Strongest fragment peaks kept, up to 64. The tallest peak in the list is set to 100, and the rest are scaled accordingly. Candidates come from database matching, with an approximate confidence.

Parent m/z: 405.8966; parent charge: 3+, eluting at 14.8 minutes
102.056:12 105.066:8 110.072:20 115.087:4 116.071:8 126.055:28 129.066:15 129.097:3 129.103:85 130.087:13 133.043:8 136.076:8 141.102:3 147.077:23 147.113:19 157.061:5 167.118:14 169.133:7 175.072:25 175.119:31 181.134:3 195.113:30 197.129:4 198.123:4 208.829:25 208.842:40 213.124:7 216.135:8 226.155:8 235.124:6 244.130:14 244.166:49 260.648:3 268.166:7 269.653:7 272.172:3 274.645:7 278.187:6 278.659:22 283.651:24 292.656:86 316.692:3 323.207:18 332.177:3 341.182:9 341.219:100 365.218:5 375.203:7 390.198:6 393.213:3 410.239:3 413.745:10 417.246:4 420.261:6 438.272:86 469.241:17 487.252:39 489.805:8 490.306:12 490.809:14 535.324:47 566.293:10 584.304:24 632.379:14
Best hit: SSSKPPPPPPPK
Assignment confidence: 0.99
Alternative assignments: none close
Molecular formula: C56H90N14O16; Monoisotopic mass: 1214.6659 Da; Precursor error: +1.7 ppm; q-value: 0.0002; Taxon: Macrostomum lignano; Observed mass: 1214.668 Da
Fragment ions:
102.056 12 ?
105.066 8 ?
110.072 20 ?
115.087 4 ?
116.071 8 ?
126.055 28 ?
129.066 15 ?
129.097 3 ?
129.103 85 y1-H2O
130.087 13 y1-NH3
133.043 8 ?
136.076 8 ?
141.102 3 ?
147.077 23 a2
147.113 19 y1
157.061 5 b2-H2O
167.118 14 PP-CO internal
169.133 7 ?
175.072 25 b2
175.119 31 ?
181.134 3 ?
195.113 30 PP internal
197.129 4 ?
198.123 4 SK-H2O internal
208.829 25 ?
208.842 40 ?
213.124 7 ?
216.135 8 SK internal
226.155 8 y2-H2O
235.124 6 b5-H2O(2+)
244.130 14 b5(2+)
244.166 49 y2
260.648 3 ?
268.166 7 y5(2+)
269.653 7 ?
272.172 3 ?
274.645 7 ?
278.187 6 ?
278.659 22 ?
283.651 24 b6-H2O(2+)
292.656 86 b6(2+)
316.692 3 y6(2+)
323.207 18 y3-H2O
332.177 3 b7-H2O(2+)
341.182 9 b7(2+)
341.219 100 y3
365.218 5 y7(2+)
375.203 7 ?
390.198 6 b4
393.213 3 ?
410.239 3 SKPP internal
413.745 10 y8(2+)
417.246 4 ?
420.261 6 y4-H2O
438.272 86 y4
469.241 17 b5-H2O
487.252 39 b5
489.805 8 ?
490.306 12 ?
490.809 14 ?
535.324 47 y5
566.293 10 b6-H2O
584.304 24 b6
632.379 14 y6

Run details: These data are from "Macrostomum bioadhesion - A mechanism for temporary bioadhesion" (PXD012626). Source organism: Macrostomum lignano. Sample conditions: strain: DV1; material: tail tissue; extract: deglycosylated. Enzymatic digestion was performed using trypsin. Instrument and fragmentation method: Q Exactive, HCD.